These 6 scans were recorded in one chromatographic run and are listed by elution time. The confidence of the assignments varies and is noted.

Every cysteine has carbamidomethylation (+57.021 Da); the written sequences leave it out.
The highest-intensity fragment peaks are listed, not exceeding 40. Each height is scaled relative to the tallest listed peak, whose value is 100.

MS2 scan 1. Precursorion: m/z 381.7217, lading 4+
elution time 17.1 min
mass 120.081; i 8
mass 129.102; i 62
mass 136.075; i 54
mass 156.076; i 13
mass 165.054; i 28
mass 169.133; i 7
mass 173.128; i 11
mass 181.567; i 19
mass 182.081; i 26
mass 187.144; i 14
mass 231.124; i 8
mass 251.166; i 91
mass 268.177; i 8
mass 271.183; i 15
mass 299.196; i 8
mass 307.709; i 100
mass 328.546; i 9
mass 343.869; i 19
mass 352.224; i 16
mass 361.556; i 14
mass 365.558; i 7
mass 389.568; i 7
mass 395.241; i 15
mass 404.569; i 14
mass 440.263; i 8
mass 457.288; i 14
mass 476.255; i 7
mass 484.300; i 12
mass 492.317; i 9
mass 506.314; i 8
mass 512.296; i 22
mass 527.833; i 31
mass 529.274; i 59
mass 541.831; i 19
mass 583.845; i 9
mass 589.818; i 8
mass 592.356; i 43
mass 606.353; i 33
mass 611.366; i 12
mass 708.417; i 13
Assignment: TLRTSKEPVSRHL
ID confidence: 0.90
Share of listed intensity explained: 7% | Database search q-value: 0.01 | Measured neutral mass: 1522.858 Da
Interpreted peaks: y4 at 512.30, y5 +V at 611.37, y6 +P at 708.42, a2 at 187.14

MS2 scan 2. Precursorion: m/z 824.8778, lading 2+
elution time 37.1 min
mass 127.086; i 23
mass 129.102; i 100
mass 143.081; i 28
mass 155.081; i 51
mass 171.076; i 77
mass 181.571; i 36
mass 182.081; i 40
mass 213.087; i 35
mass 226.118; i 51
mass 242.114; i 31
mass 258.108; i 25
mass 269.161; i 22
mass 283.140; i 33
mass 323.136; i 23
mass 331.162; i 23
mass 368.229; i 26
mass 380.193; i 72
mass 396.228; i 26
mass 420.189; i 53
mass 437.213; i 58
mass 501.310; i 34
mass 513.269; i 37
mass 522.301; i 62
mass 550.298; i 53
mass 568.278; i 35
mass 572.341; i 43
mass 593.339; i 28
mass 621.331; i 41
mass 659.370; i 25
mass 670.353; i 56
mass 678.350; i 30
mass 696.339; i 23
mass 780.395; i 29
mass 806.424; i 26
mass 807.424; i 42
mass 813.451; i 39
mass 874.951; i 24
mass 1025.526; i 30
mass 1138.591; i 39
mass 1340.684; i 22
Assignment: unidentified
Measured neutral mass: 1647.741 Da

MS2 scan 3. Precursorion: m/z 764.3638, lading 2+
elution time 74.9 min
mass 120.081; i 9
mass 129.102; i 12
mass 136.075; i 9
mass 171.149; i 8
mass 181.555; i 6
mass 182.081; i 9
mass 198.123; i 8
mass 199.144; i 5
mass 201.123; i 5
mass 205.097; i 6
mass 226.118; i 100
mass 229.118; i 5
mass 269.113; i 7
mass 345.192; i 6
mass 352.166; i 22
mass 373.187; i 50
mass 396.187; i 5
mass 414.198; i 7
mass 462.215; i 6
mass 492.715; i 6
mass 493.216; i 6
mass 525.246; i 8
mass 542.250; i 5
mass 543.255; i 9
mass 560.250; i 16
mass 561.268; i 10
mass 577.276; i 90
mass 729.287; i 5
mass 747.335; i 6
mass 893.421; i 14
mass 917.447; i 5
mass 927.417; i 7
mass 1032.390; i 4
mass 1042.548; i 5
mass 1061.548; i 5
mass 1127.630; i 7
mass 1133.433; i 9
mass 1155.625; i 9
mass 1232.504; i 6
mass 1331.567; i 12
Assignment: MQKMVADLVENSY
ID confidence: 0.50
Measured neutral mass: 1526.713 Da
Interpreted peaks: y1 +Y at 182.08, y2 +S at 269.11, b8 at 917.45, imm. Y at 136.08

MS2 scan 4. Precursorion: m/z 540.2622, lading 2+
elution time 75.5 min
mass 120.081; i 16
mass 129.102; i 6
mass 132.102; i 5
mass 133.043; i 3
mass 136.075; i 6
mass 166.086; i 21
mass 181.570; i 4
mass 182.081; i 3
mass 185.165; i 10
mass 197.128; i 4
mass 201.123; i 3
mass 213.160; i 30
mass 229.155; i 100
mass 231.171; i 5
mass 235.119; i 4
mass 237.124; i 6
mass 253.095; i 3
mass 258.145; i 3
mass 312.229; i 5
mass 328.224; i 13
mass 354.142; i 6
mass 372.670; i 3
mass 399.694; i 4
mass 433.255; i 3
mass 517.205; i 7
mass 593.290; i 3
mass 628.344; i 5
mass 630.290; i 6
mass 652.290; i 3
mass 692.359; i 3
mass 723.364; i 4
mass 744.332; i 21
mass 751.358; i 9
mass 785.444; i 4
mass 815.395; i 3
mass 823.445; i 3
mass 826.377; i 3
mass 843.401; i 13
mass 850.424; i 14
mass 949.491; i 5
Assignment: TDHYLNVAF
ID confidence: 0.98
Share of listed intensity explained: 29% | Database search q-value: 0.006 | Measured neutral mass: 1078.510 Da
Interpreted peaks: y1 +F at 166.09, y2 +A at 237.12, b3 +TDH at 354.14, b4 +Y at 517.21, b5 +L at 630.29, b6 +N at 744.33, b6++ at 372.67, b7 +V at 843.40, b7-NH3 at 826.38, imm. F at 120.08, imm. Y at 136.08

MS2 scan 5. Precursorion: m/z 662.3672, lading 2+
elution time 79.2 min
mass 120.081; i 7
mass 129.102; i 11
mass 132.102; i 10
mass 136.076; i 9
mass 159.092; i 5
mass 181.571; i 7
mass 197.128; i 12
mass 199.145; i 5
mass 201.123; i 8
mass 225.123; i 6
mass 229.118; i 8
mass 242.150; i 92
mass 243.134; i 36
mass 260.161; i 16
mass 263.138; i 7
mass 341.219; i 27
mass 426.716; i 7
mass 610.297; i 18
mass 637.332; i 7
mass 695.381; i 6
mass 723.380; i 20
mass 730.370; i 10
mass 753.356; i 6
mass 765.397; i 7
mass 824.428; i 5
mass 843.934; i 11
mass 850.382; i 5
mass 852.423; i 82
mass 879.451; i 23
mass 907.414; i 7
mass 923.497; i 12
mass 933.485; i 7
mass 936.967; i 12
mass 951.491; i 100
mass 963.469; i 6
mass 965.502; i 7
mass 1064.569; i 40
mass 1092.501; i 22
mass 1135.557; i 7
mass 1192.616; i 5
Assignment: VSQSAHLEVIQL
ID confidence: 0.98
Share of listed intensity explained: 71% | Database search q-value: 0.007 | Measured neutral mass: 1322.720 Da
Interpreted peaks: y1 +L at 132.10, y2 +Q at 260.16, b6 at 610.30, b7 +L at 723.38, b8 +E at 852.42, b8++ at 426.72, b9 +V at 951.49, b10 +I at 1064.57, b11 +Q at 1192.62, y2-H2O at 242.15, y2-NH3 at 243.13, b9-H2O at 933.49, a7 at 695.38, a8 at 824.43, a9 at 923.50, int EV-CO at 201.12, int EV at 229.12, int VIQ at 341.22

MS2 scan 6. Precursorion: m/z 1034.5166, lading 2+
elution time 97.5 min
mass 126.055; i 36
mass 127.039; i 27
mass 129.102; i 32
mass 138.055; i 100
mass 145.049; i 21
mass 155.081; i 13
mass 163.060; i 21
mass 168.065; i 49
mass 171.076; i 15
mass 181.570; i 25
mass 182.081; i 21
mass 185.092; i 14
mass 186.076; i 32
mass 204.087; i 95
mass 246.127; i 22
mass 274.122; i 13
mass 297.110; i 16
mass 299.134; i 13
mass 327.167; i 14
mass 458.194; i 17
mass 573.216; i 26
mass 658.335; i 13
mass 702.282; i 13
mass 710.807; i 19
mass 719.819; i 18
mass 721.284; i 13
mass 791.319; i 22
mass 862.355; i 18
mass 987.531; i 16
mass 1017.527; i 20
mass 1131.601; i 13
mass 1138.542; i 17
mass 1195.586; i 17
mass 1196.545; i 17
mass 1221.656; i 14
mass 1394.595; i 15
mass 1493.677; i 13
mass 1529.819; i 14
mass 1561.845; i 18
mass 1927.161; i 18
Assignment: no reliable match
Measured neutral mass: 2067.019 Da

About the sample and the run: Sample species: Homo sapiens. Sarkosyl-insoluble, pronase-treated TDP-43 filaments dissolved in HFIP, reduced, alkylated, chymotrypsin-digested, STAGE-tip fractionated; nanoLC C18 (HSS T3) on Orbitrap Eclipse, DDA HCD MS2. Enzyme used for proteolysis: chymotrypsin. Precursors were fragmented using HCD; instrument: Orbitrap Eclipse.